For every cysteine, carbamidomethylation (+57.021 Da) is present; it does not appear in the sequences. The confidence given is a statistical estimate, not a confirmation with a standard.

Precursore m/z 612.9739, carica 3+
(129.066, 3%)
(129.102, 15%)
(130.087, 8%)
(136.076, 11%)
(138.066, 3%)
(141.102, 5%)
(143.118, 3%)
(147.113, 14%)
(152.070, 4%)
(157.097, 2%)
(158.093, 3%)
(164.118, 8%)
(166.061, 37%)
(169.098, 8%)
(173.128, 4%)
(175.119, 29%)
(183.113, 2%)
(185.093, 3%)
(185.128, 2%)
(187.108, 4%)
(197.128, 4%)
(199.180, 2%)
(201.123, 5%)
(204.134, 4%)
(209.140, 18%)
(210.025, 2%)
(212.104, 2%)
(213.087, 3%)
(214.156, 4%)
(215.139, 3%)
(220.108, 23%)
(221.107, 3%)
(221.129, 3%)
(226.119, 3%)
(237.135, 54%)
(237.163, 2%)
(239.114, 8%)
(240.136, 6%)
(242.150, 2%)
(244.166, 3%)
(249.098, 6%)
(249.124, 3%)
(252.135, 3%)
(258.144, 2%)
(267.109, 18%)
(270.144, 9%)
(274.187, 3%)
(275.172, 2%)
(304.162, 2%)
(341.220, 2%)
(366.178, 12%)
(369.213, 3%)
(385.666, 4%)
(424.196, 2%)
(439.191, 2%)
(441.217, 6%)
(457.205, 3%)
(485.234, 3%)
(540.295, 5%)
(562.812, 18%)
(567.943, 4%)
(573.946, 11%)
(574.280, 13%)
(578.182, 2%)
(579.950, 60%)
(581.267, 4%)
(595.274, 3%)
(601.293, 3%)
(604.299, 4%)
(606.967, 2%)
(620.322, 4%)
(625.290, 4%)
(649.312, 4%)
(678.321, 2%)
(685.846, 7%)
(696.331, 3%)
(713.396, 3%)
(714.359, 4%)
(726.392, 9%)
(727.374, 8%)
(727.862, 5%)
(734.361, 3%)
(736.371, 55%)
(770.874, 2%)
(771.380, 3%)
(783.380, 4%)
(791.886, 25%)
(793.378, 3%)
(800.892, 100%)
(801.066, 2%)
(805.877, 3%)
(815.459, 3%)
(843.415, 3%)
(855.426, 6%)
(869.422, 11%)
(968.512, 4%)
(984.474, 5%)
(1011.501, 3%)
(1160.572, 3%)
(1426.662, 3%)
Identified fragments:
158.093  y1-NH3
169.098  SV-H2O internal
175.119  y1
187.108  SV internal
209.140  a2
237.135  b2
239.114  HE-CO internal
249.098  HE-H2O internal
267.109  HE internal
304.162  y2
366.178  b3
424.196  y3-NH3
441.217  y3
540.295  y4
562.812  y9 2+
579.950  y14 3+
606.967  precursor-H2O 3+
620.322  y10 2+
649.312  b11 2+
685.846  y11 2+
726.392  y6
727.862  y12-NH3 2+
736.371  y12 2+
791.886  y13-H2O 2+
800.892  y13 2+
855.426  y7
869.422  y14 2+
968.512  y8
Match: VHETMDRIESVVHER
Chance of being right: 0.99
Modified residues: none
Formula: C76H125N25O26S
Bond coverage: 13 of 14
Protein: Large ribosomal subunit protein uL29m (mrpl-47, Q2L6V2)
Precursor neutral mass: 1835.900 Da

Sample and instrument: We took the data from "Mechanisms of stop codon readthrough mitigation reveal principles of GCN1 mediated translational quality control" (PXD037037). Organisms in this study: Caenorhabditis elegans and Homo sapiens. Enzymatic digestion was performed using trypsin. Spectra from Q Exactive HF, fragmentation method HCD.